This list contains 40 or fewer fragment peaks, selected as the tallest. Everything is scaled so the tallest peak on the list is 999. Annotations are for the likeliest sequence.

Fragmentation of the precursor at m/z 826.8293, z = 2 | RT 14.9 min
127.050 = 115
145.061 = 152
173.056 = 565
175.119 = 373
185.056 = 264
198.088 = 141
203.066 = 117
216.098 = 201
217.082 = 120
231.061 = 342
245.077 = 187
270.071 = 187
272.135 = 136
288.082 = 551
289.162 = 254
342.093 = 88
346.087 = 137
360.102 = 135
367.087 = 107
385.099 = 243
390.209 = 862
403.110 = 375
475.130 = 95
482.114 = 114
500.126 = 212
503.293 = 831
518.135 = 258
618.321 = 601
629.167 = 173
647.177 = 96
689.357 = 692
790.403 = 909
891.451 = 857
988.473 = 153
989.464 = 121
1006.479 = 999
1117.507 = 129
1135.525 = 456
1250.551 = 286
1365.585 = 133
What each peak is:
* 175.119 = y1 +R
* 289.162 = y2 +N
* 390.209 = y3 +T
* 503.293 = y4 +I
* 618.321 = y5 +D
* 689.357 = y6 +A
* 790.403 = y7 +T
* 891.451 = y8 +T
* 1006.479 = y9 +D
* 1135.525 = y10 +E
* 1250.551 = y11 +D
* 1365.585 = y12 +D
* 173.056 = b2 +DG
* 288.082 = b3 +D
* 403.110 = b4 +D
* 518.135 = b5 +D
* 647.177 = b6 +E
* 272.135 = y2-NH3
* 988.473 = y9-H2O
* 1117.507 = y10-H2O
* 270.071 = b3-H2O
* 385.099 = b4-H2O
* 500.126 = b5-H2O
* 629.167 = b6-H2O
* 145.061 = a2
* 198.088 = internal TN-H2O
* 203.066 = internal DD-CO
* 216.098 = internal TN
* 217.082 = internal DT
* 231.061 = internal DD
* 245.077 = internal DE
* 342.093 = internal DDE-H2O
* 346.087 = internal DDD
* 360.102 = internal DDE
* 475.130 = internal DDDE
Matches:
#1 DGDDDEDTTADITNR (confidence 0.99)
PTMs: none; Chemical formula: C62H97N19O34; Calculated monoisotopic mass: 1651.6445 Da; Precursor mass error: -0.3 ppm; Intensity explained: 94%; Backbone bonds with an ion: 13 of 14; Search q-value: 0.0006; Protein match: Scinderin (PAL_GLEAN10021783, L5KNQ4); Location: 232-246; Organism: Pteropus alecto; Precursor neutral mass: 1651.644 Da; Order taken from the database: D1-G2

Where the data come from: The sample was obtained from Pteropus alecto. Conditions of this sample: strain: PaKi (bat kidney cell line); material: cell lysate immunoprecipitate; treatment: Sindbis virus (SINV-GFP) infection; dose: MOI 0.5; time: 24 h post infection; extract: J2 anti-dsRNA antibody pull-down. The proteins were cleaved with trypsin. Spectra were acquired by HCD fragmentation; the instrument was Q Exactive HF.